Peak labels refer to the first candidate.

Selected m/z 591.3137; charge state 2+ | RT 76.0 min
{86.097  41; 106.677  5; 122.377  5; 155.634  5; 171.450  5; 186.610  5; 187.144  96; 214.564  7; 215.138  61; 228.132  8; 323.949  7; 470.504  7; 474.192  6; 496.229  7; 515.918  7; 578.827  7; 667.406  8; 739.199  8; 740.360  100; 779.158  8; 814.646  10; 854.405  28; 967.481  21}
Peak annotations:
86.097  imm(L/I)
187.144  a2
215.138  b2
228.132  internal-LN
740.360  y6
854.405  y7
967.481  y8
Top candidate: TLLNPFDFSK
Estimated confidence: 0.90
Other possibilities: none
Theoretical neutral mass: 1180.6128 Da
Bond coverage: 3 of 9
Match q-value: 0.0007
Protein: Poly [ADP-ribose] polymerase (GSPATT00033484001, A0BYL4)
Organism: Paramecium tetraurelia
Observed mass: 1180.613 Da

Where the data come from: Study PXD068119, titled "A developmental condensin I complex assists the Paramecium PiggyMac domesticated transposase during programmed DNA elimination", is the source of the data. Species: Paramecium tetraurelia. Proteolysis: trypsin. The instrument used was timsTOF Pro 2.